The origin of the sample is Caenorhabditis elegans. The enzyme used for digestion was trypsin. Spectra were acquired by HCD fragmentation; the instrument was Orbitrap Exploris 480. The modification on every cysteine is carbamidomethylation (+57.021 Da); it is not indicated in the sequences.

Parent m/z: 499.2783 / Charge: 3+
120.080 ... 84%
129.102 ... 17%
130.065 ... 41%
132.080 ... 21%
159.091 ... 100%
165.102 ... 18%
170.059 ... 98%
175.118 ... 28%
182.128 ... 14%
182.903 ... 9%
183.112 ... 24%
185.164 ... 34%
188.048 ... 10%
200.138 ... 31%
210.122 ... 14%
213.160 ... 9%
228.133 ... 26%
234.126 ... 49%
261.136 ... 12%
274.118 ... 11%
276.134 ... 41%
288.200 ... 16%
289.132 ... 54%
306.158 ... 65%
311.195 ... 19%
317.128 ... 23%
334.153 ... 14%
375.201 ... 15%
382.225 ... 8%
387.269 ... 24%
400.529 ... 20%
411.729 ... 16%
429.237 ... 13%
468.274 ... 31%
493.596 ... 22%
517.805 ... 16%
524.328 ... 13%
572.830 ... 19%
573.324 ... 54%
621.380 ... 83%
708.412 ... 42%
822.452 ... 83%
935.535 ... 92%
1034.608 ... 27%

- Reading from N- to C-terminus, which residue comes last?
  Arginine, R.

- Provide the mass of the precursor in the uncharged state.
  The value is 1494.813 Da, the product of (m/z − 1.00728) and 3.

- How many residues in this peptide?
  The peptide has 12 residues.

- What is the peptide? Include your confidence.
  WFQVINSPHVIR (confidence 0.99)

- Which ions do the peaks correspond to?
  175.118 y1, 288.200 y2, 387.269 y3, 524.328 y4, 621.380 y5, 311.195 y5++, 708.412 y6, 822.452 y7, 411.729 y7++, 935.535 y8, 468.274 y8++, 1034.608 y9, 517.805 y9++, 334.153 b2, 572.830 y10-H2O++, 573.324 y10-NH3++, 306.158 a2, 493.596 precursor-NH3+++, 185.164 int. VI-CO, 200.138 int. QV-CO, 213.160 int. VI, 228.133 int. QV, 276.134 int. FQ, 375.201 int. FQV, 120.080 imm F, 159.091 imm W

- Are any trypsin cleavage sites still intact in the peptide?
  None were missed.

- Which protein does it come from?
  LiPocalin-Related protein (lpr-4, Q23164), residues 201 to 212.

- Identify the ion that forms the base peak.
  Ion imm W is the peak at m/z 159.091: the immonium ion of tryptophan.

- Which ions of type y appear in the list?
  y1, y2, y3, y4, y5, y6, y7, y8 and y9.